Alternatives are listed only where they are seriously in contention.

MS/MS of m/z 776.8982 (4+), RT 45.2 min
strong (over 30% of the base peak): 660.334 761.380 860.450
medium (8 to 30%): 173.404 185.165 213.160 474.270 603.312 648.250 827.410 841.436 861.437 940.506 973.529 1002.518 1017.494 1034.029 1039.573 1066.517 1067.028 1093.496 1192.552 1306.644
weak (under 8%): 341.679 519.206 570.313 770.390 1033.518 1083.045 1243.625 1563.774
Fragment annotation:
185.165 a2
213.160 b2
474.270 y4
519.206 int. PEYE
570.313 b5
603.312 y5
648.250 int. PEYEE
660.334 y6
761.380 y7
770.390 b7
841.436 b8
860.450 y8
940.506 b9
973.529 y9
1002.518 y27³⁺
1033.518 y18²⁺
1034.029 y18²⁺+i
1039.573 b10
1066.517 b19²⁺
1067.028 b19²⁺+i
1083.045 y19²⁺
1243.625 b12
Best candidate: VIEDIEAAVVGM[+15.9949]LKPEYEEIVTGEAEVR
Assignment confidence: 0.99
Modified residues: oxidation on M12
Molecular formula: C136H222N32O48S
Theoretical neutral mass: 3103.5635 Da
Source protein: Translation initiation factor IF-2 (infB, A0A0D8FYI4)
Protein positions: 805-832
Taxon: Ferrimicrobium acidiphilum
Precursor neutral mass: 3103.564 Da
Residues the ladder does not order: E3-I5, E6-A7, G11-M12, L13-E19, A25-R28

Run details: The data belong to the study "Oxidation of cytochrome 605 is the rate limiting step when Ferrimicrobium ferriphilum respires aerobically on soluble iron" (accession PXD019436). Sample source (organism): Ferrimicrobium acidiphilum DSM 19497. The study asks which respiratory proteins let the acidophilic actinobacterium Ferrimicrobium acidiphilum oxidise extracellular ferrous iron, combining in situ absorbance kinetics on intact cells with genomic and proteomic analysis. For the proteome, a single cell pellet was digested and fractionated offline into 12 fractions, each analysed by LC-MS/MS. Peptides were produced with trypsin as the protease. Instrument: Orbitrap Fusion (fragmentation by HCD).